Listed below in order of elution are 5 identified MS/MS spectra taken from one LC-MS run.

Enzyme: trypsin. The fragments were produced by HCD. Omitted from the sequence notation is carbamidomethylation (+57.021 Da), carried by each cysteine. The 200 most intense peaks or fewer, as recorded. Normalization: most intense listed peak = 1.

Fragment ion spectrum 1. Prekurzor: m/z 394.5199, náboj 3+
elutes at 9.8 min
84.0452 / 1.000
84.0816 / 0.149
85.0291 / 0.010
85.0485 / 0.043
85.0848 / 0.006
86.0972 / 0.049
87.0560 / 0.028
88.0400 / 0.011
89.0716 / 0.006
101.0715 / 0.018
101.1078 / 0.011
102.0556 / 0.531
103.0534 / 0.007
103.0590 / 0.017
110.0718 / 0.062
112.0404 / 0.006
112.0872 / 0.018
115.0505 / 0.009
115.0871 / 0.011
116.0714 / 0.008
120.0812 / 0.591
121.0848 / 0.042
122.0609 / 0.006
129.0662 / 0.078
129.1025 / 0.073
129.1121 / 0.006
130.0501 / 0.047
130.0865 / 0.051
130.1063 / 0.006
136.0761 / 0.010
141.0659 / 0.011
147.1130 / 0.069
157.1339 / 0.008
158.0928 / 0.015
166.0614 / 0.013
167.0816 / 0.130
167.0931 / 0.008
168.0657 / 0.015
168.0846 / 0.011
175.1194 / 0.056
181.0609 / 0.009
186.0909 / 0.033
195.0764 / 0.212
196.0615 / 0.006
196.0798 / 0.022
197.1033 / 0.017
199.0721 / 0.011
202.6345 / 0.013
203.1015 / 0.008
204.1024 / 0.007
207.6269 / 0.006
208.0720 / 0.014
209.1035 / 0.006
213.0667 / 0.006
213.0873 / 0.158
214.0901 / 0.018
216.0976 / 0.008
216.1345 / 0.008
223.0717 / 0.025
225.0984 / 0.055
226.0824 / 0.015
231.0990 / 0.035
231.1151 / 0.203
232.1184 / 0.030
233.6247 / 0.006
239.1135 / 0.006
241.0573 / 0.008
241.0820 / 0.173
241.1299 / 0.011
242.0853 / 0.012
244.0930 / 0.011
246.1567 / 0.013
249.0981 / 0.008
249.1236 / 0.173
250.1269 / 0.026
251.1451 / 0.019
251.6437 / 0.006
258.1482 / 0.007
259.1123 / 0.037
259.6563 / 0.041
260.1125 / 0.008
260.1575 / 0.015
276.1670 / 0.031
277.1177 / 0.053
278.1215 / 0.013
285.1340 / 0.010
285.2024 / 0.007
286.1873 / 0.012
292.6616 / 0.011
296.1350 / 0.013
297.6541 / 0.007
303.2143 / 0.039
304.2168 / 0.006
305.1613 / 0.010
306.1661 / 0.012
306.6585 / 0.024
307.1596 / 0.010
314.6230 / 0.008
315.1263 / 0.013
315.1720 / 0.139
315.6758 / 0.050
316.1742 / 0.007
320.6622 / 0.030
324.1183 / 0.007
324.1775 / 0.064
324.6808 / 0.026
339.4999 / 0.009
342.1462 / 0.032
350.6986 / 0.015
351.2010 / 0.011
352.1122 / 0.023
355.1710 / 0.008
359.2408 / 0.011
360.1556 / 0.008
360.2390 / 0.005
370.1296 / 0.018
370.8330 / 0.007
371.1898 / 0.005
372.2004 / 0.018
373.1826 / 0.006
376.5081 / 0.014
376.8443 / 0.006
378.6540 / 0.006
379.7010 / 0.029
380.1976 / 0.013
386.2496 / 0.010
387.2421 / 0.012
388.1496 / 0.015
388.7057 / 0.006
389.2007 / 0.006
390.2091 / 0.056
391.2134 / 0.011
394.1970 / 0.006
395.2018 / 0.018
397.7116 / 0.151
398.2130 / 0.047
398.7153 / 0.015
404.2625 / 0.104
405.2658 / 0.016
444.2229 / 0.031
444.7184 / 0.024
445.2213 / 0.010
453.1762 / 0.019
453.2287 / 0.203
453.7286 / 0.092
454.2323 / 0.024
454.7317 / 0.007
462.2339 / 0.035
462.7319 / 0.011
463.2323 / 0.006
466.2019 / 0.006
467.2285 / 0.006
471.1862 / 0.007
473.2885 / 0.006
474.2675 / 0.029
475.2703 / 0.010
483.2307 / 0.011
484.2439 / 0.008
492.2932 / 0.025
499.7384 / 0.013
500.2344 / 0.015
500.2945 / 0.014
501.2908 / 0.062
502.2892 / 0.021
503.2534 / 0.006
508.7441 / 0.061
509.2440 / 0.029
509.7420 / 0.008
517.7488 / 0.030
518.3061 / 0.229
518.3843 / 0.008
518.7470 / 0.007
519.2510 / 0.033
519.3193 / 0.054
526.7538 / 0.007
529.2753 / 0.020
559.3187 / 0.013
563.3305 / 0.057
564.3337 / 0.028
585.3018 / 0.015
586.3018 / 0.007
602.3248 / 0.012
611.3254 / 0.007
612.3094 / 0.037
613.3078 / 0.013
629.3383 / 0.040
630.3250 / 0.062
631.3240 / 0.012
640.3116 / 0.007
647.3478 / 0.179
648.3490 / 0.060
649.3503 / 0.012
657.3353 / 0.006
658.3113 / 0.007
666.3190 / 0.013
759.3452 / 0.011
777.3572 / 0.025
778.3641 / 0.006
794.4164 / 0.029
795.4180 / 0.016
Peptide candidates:
- EEEFENTRK - 0.99
Ions assigned: 147.1130 [y1]; 303.2143 [y2]; 404.2625 [y3]; 202.6345 [y3++]; 518.3061 [y4]; 259.6563 [y4++]; 647.3478 [y5]; 324.1775 [y5++]; 794.4164 [y6]; 397.7116 [y6++]; 462.2339 [y7++]; 526.7538 [y8++]; 129.1025 [y1-H2O]; 130.0865 [y1-NH3]; 285.2024 [y2-H2O]; 286.1873 [y2-NH3]; 386.2496 [y3-H2O]; 500.2945 [y4-H2O]; 251.1451 [y4-NH3++]; 629.3383 [y5-H2O]; 630.3250 [y5-NH3]; 315.1720 [y5-H2O++]; 388.7057 [y6-H2O++]; 389.2007 [y6-NH3++]; 453.2287 [y7-H2O++]; 517.7488 [y8-H2O++]; 241.0820 [b2-H2O]; 102.0556 [a1]; 231.0990 [a2]; 216.0976 [internal-NT]; 226.0824 [internal-EN-H2O]; 244.0930 [internal-EN]; 249.1236 [internal-EF-CO]; 277.1177 [internal-EF]; 372.2004 [internal-NTR]; 84.0452 [E-H2O immonium]; 84.0816 [K-NH3 immonium]; 87.0560 [N immonium]; 101.1078 [K immonium]; 112.0872 [R-NH3 immonium]; 120.0812 [F immonium]; 129.1121 [R immonium]; 85.0485 [E-H2O immonium iso1]; 85.0848 [K-NH3 immonium iso1]; 103.0590 [a1 iso1]; 121.0848 [F immonium iso1]; 242.0853 [b2-H2O iso1]; 250.1269 [internal-EF-CO iso1]; 260.1575 [y4++ iso1]; 278.1215 [internal-EF iso1]; 304.2168 [y2 iso1]; 315.6758 [y5-H2O++ iso1]; 316.1742 [y5-H2O++ iso2]; 324.6808 [y5++ iso1]; 398.2130 [y6++ iso1]; 398.7153 [y6++ iso2]; 405.2658 [y3 iso1]; 453.7286 [y7-H2O++ iso1]; 454.2323 [y7-H2O++ iso2]; 454.7317 [y7-H2O++ iso3]; 462.7319 [y7++ iso1]; 463.2323 [y7++ iso2]; 631.3240 [y5-NH3 iso1]; 648.3490 [y5 iso1]; 649.3503 [y5 iso2]; 795.4180 [y6 iso1]

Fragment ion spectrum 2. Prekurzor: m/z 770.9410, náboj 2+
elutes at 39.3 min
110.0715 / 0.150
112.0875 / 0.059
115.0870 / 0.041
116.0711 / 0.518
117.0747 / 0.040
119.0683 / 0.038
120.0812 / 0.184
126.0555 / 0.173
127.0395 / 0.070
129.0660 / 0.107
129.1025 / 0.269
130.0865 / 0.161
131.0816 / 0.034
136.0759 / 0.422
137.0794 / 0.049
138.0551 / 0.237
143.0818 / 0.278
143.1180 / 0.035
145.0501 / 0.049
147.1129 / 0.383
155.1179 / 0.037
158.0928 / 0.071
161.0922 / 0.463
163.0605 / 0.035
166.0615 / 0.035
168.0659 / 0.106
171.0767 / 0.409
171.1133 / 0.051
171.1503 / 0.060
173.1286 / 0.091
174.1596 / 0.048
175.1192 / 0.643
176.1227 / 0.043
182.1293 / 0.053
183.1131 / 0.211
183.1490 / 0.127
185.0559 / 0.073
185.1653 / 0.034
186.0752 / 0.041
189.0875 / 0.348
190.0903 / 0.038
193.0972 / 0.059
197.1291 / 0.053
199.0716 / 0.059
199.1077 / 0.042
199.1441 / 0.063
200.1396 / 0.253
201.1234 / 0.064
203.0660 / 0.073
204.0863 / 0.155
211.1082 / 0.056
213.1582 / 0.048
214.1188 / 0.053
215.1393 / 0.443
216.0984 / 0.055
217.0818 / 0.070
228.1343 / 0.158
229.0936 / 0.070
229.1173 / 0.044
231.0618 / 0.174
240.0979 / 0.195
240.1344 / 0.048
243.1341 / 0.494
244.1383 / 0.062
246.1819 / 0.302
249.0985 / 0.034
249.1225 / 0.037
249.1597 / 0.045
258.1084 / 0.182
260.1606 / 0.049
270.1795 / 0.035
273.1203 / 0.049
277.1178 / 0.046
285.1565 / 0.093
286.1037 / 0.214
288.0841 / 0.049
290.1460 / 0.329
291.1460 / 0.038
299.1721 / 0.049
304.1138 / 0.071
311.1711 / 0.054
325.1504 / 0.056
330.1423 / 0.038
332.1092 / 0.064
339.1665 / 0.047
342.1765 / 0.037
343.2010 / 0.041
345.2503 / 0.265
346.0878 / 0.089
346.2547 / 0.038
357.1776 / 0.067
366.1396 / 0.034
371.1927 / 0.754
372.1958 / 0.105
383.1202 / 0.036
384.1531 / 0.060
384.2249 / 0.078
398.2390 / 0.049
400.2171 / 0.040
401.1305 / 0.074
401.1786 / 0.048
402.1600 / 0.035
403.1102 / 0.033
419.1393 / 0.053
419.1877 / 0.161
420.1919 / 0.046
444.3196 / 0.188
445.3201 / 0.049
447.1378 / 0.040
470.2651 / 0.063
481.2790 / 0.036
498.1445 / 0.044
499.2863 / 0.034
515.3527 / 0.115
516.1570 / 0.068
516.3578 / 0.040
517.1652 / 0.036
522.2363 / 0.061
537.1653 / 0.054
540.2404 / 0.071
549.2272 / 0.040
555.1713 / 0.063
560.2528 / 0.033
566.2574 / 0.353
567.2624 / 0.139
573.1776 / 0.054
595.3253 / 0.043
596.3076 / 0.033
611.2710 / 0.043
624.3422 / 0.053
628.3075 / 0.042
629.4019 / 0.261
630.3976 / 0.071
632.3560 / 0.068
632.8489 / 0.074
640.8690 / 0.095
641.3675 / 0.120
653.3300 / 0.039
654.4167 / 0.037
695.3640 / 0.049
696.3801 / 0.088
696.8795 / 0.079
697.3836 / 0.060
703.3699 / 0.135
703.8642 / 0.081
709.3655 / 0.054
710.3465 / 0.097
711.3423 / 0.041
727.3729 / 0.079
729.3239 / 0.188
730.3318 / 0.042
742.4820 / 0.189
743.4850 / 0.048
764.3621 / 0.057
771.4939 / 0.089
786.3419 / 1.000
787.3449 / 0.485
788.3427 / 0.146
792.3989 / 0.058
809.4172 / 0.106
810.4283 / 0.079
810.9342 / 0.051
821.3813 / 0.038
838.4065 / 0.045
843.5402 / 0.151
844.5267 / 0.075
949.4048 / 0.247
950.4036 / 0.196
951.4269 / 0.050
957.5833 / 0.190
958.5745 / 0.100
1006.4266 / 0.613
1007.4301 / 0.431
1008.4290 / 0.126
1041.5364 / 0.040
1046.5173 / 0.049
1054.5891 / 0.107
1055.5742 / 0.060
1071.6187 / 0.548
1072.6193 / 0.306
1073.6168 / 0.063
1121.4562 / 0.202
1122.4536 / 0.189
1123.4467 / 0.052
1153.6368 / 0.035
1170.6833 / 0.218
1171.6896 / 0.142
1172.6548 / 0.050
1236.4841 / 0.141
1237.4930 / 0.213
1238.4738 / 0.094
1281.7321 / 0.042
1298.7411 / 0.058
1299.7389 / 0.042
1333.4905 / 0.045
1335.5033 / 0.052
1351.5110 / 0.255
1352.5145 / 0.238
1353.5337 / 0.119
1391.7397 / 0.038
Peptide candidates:
- IEQVNNTINAVVVK - 0.99
Ions assigned: 147.1129 [y1]; 246.1819 [y2]; 345.2503 [y3]; 444.3196 [y4]; 515.3527 [y5]; 629.4019 [y6]; 742.4820 [y7]; 843.5402 [y8]; 957.5833 [y9]; 1071.6187 [y10]; 1170.6833 [y11]; 1298.7411 [y12]; 243.1341 [b2]; 371.1927 [b3]; 470.2651 [b4]; 129.1025 [y1-H2O]; 130.0865 [y1-NH3]; 1054.5891 [y10-NH3]; 1281.7321 [y12-NH3]; 640.8690 [y12-H2O++]; 641.3675 [y12-NH3++]; 215.1393 [a2]; 343.2010 [a3]; 270.1795 [internal-AVV]; 285.1565 [internal-NAV]; 299.1721 [internal-INA]; 330.1423 [internal-NNT]; 339.1665 [internal-EQV-H2O]; 342.1765 [internal-QVN]; 357.1776 [internal-EQV]; 384.2249 [internal-NAVV]; 398.2390 [internal-INAV]; 400.2171 [internal-TINA]; 244.1383 [b2 iso1]; 346.2547 [y3 iso1]; 372.1958 [b3 iso1]; 445.3201 [y4 iso1]; 516.3578 [y5 iso1]; 743.4850 [y7 iso1]; 1072.6193 [y10 iso1]; 1073.6168 [y10 iso2]; 1171.6896 [y11 iso1]; 1299.7389 [y12 iso1]
Another precursor seems to contribute: STDDDGYGYFEDR, 2+, precursor 770.30. Ions: 175.1192 [y1]; 189.0875 [b2]; 290.1460 [y2]; 304.1138 [b3]; 419.1393 [b4]; 419.1877 [y3]; 566.2574 [y4]; 729.3239 [y5]; 786.3419 [y6]; 949.4048 [y7]; 1006.4266 [y8]; 1121.4562 [y9]; 1236.4841 [y10]; 1351.5110 [y11]

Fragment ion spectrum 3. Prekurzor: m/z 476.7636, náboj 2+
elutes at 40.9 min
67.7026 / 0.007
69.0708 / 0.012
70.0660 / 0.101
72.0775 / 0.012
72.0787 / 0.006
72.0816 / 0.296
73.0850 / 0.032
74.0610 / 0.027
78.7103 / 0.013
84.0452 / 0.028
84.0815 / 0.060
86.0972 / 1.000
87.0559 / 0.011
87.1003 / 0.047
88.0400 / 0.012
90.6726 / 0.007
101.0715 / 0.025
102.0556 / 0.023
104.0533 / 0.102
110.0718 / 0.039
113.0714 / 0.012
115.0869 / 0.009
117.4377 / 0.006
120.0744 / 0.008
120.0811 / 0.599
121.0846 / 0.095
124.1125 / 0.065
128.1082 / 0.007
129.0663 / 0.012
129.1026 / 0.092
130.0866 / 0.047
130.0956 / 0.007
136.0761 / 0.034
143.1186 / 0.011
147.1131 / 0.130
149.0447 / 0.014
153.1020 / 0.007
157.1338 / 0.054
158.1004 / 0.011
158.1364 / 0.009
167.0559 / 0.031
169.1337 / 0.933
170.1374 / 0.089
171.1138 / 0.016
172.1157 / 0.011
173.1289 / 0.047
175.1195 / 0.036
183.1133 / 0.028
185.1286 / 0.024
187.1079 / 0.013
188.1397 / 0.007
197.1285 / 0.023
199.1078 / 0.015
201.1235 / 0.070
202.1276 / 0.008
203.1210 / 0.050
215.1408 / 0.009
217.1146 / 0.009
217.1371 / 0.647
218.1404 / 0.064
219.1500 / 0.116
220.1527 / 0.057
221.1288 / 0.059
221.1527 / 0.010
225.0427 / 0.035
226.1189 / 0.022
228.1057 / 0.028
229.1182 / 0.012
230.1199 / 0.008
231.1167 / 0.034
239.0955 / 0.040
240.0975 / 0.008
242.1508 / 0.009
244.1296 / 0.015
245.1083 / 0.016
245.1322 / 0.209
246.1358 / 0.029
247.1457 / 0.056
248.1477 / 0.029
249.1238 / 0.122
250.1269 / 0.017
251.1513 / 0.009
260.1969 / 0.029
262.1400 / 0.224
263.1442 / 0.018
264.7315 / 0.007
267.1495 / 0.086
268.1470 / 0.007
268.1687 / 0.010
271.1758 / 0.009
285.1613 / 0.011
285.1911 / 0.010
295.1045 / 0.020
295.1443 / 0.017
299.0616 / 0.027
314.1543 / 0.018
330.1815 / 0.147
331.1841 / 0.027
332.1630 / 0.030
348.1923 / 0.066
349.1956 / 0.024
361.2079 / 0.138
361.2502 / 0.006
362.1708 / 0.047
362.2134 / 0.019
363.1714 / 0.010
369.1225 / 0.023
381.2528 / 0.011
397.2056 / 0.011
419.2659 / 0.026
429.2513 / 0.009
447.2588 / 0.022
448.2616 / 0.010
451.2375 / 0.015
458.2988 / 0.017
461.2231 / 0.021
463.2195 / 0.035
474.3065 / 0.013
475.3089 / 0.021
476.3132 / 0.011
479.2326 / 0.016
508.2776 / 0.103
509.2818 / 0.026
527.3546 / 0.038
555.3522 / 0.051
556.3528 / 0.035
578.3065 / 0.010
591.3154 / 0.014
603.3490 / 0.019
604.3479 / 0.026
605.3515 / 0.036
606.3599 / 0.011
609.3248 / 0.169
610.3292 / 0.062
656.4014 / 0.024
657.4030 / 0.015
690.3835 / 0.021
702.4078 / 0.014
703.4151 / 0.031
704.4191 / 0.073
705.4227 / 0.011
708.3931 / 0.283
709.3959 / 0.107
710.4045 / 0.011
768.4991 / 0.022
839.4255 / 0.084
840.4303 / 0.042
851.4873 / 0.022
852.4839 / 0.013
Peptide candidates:
- LMVTFVDK - 0.99
Ions assigned: 147.1131 [y1]; 262.1400 [y2]; 361.2079 [y3]; 508.2776 [y4]; 609.3248 [y5]; 708.3931 [y6]; 245.1322 [b2]; 129.1026 [y1-H2O]; 130.0866 [y1-NH3]; 244.1296 [y2-H2O]; 591.3154 [y5-H2O]; 690.3835 [y6-H2O]; 217.1371 [a2]; 173.1289 [internal-VT-CO]; 183.1133 [internal-VT-H2O]; 201.1235 [internal-VT]; 203.1210 [internal-MV-CO]; 219.1500 [internal-FV-CO]; 221.1288 [internal-TF-CO]; 231.1167 [internal-MV]; 247.1457 [internal-FV]; 249.1238 [internal-TF]; 314.1543 [internal-MVT-H2O]; 330.1815 [internal-VTF-H2O]; 332.1630 [internal-MVT]; 348.1923 [internal-VTF]; 362.1708 [internal-FVD]; 447.2588 [internal-VTFV]; 463.2195 [internal-TFVD]; 479.2326 [internal-MVTF]; 72.0816 [V immonium]; 74.0610 [T immonium]; 84.0815 [K-NH3 immonium]; 86.0972 [L/I immonium]; 88.0400 [D immonium]; 104.0533 [M immonium]; 120.0811 [F immonium]; 73.0850 [V immonium iso1]; 87.1003 [L/I immonium iso1]; 121.0846 [F immonium iso1]; 202.1276 [internal-VT iso1]; 218.1404 [a2 iso1]; 246.1358 [b2 iso1]; 250.1269 [internal-TF iso1]; 263.1442 [y2 iso1]; 331.1841 [internal-VTF-H2O iso1]; 349.1956 [internal-VTF iso1]; 362.2134 [y3 iso1]; 363.1714 [internal-FVD iso1]; 448.2616 [internal-VTFV iso1]; 509.2818 [y4 iso1]; 610.3292 [y5 iso1]; 709.3959 [y6 iso1]; 710.4045 [y6 iso2]

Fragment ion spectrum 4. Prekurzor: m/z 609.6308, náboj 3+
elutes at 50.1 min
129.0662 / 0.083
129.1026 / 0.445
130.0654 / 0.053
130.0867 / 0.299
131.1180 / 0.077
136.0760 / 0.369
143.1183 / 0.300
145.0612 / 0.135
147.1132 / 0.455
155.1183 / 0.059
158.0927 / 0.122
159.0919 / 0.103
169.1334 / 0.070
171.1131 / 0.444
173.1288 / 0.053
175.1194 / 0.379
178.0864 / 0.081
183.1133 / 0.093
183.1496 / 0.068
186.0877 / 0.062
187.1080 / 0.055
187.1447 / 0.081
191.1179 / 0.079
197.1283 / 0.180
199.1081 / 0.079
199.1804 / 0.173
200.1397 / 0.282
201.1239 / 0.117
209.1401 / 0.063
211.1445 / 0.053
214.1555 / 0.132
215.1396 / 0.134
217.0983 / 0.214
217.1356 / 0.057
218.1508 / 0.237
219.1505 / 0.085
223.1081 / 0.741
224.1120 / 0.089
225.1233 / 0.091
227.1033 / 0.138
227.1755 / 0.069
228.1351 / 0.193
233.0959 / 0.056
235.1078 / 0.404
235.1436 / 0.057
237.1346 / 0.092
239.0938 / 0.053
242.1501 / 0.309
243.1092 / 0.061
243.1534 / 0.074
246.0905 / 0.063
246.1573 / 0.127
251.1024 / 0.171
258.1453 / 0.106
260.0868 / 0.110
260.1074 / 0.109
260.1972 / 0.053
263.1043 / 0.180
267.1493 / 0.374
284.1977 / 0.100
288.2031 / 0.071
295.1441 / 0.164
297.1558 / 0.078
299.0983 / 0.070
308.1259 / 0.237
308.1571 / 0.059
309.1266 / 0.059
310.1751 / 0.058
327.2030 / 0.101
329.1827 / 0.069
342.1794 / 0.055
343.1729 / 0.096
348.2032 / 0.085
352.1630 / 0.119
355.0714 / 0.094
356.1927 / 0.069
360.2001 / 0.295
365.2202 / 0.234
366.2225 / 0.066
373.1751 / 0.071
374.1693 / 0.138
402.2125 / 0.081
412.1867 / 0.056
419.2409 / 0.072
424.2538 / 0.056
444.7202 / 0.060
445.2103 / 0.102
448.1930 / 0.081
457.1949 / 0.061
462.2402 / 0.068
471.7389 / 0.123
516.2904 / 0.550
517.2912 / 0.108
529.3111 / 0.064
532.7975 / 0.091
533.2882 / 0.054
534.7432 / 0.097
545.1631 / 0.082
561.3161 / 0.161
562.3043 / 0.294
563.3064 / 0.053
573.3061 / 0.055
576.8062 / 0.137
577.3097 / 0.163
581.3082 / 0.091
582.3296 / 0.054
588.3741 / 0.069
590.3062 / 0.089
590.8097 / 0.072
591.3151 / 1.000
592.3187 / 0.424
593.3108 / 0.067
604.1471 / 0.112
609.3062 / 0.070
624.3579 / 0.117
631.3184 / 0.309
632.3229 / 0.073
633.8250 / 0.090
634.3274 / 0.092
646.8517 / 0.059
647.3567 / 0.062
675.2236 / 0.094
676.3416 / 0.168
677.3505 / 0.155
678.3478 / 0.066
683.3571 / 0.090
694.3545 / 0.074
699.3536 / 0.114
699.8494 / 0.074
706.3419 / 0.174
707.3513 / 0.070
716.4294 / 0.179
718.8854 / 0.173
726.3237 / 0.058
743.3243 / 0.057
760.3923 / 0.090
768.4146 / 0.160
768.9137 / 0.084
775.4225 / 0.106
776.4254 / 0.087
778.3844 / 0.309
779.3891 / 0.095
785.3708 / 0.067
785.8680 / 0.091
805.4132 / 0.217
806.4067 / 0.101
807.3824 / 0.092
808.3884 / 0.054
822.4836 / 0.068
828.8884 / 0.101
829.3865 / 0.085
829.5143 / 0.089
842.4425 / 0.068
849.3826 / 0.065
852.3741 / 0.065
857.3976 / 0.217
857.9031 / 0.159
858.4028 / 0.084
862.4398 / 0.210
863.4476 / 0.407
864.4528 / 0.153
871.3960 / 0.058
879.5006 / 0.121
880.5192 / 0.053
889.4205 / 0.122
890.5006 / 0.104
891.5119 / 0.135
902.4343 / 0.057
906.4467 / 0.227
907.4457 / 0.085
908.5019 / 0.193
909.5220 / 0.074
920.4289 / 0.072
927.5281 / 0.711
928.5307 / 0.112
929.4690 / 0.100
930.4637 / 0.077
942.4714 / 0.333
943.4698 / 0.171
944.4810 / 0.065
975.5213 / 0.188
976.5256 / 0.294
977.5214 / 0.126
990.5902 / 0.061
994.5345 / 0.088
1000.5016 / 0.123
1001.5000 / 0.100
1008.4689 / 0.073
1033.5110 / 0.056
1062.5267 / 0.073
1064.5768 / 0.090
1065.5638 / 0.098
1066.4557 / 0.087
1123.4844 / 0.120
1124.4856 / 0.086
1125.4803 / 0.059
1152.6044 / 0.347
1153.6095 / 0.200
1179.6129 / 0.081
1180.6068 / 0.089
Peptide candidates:
- LGSGDMNPLHVDPEFAK - 0.99
Ions assigned: 147.1132 [y1]; 218.1508 [y2]; 365.2202 [y3]; 183.1133 [y3++]; 591.3151 [y5]; 706.3419 [y6]; 805.4132 [y7]; 942.4714 [y8]; 471.7389 [y8++]; 1152.6044 [y10]; 576.8062 [y10++]; 633.8250 [y11++]; 699.3536 [y12++]; 785.3708 [y14++]; 828.8884 [y15++]; 857.3976 [y16++]; 171.1131 [b2]; 258.1453 [b3]; 129.1026 [y1-H2O]; 130.0867 [y1-NH3]; 200.1397 [y2-H2O]; 201.1239 [y2-NH3]; 573.3061 [y5-H2O]; 297.1558 [b4-H2O]; 412.1867 [b5-H2O]; 143.1183 [a2]; 260.0868 [internal-SGD]; 348.2032 [internal-PLH]; 352.1630 [internal-HVD]; 374.1693 [internal-PEF]; 445.2103 [internal-PEFA]; 366.2225 [y3 iso1]; 577.3097 [y10++ iso1]; 592.3187 [y5 iso1]; 634.3274 [y11++ iso1]; 699.8494 [y12++ iso1]; 707.3513 [y6 iso1]; 785.8680 [y14++ iso1]; 829.3865 [y15++ iso1]; 857.9031 [y16++ iso1]; 858.4028 [y16++ iso2]; 943.4698 [y8 iso1]; 944.4810 [y8 iso2]; 1153.6095 [y10 iso1]
Another precursor seems to contribute: GAIISVDAAPFR, 2+, precursor 608.84. Ions: 129.0662 [b2]; 175.1194 [y1]; 242.1501 [b3]; 419.2409 [y3]; 561.3161 [y5]; 676.3416 [y6]; 862.4398 [y8]

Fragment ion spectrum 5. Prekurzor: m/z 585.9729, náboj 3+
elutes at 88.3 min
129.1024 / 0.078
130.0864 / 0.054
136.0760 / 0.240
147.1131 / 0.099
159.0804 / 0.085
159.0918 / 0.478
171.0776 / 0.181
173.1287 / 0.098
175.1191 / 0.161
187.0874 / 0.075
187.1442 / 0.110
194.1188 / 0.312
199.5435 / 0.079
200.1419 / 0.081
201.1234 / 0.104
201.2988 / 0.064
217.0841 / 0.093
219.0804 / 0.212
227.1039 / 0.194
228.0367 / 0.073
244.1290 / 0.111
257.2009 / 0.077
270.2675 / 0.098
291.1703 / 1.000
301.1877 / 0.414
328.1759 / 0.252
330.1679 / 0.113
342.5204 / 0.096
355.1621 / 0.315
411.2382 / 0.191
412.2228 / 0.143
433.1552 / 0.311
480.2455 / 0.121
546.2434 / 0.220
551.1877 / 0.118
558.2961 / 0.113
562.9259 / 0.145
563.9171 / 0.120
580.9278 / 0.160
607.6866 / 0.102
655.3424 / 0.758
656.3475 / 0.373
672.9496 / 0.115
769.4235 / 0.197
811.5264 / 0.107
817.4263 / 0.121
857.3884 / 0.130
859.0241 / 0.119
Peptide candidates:
- DMWLLDTILPEQPGK - 0.90
Ions assigned: 147.1131 [y1]; 301.1877 [y3]; 655.3424 [y6]; 328.1759 [y6++]; 433.1552 [b3]; 546.2434 [b4]; 129.1024 [y1-H2O]; 130.0864 [y1-NH3]; 411.2382 [y4-H2O]; 412.2228 [y4-NH3]; 857.3884 [b7-H2O]; 219.0804 [a2]; 330.1679 [internal-LDT]; 355.1621 [internal-PEQ]; 159.0918 [W immonium]; 656.3475 [y6 iso1]